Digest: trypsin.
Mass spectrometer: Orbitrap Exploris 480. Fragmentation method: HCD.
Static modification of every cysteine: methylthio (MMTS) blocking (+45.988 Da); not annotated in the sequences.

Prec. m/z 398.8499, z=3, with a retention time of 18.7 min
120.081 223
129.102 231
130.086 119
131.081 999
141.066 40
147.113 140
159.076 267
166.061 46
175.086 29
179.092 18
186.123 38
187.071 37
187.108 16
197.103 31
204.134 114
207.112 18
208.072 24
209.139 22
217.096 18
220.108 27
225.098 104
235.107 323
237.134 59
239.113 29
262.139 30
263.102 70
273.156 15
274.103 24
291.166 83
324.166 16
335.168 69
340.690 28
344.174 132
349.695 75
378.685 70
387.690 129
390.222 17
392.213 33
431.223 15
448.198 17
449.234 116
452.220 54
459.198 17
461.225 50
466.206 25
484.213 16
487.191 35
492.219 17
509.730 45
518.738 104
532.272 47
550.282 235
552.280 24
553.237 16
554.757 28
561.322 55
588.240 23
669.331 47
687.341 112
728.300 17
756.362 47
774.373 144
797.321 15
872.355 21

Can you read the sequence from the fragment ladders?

Precursor at m/z 398.8499 and 3+, hence neutral mass 1193.528 Da.

y ladder, starting at 19.018 for water plus a proton, read from the C-terminus:
y1 147.113: +128.095 = K
y2 204.134: +57.021 = G
y3 291.166: +87.032 = S
y4 392.213: +101.047 = T
y5 449.234: +57.021 = G
y6 550.282: +101.048 = T
y7 687.341: +137.059 = H
y8 774.373: +87.032 = S
From the last y ion to the intact peptide (MH+): 420.16 = an unread stretch

b ladder, read from the N-terminal end, beginning with a proton (1.007):
b2 159.076: +158.069 = a gap consistent with A + S, or G + T
b3 274.103: +115.027 = D

Between the cleavages of b 274.103 and y 774.373, by the precursor mass: 147.07 = F

These steps get as far as <158.069>DFSHTGTSGK, leaving the gaps open.

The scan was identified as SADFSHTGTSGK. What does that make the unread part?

158.069 = SA (calculated 158.069)
Peptide mass: 1193.531 Da (calculated).

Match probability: 0.99
Peaks accounted for:
131.081  a(2)+
235.107  int. FS
159.076  b(2)+
550.282  y(6)+
129.102  y(1)-H2O+
120.081  imm. F
774.373  y(8)+
147.113  y(1)+
344.174  y(7)++
387.690  y(8)++
130.086  y(1)-NH3+
449.234  y(5)+
204.134  y(2)+
687.341  y(7)+
518.738  y(10)++
225.098  int. SH
291.166  y(3)+
378.685  y(8)-H2O++
263.102  int. DF
335.168  y(7)-H2O++
452.220  y(9)-H2O++
461.225  y(9)++
669.331  y(7)-H2O+
756.362  y(8)-H2O+
532.272  y(6)-H2O+
509.730  y(10)-H2O++
141.066  b(2)-H2O+
186.123  y(2)-H2O+
187.071  int. AD
487.191  int. DFSH
392.213  y(4)+
197.103  int. SH-CO
239.113  int. HT
274.103  b(3)+
217.096  int. FS-H2O
207.112  int. FS-CO
728.300  b(7)-H2O+
187.108  y(2)-NH3+
273.156  y(3)-H2O+
431.223  y(5)-H2O+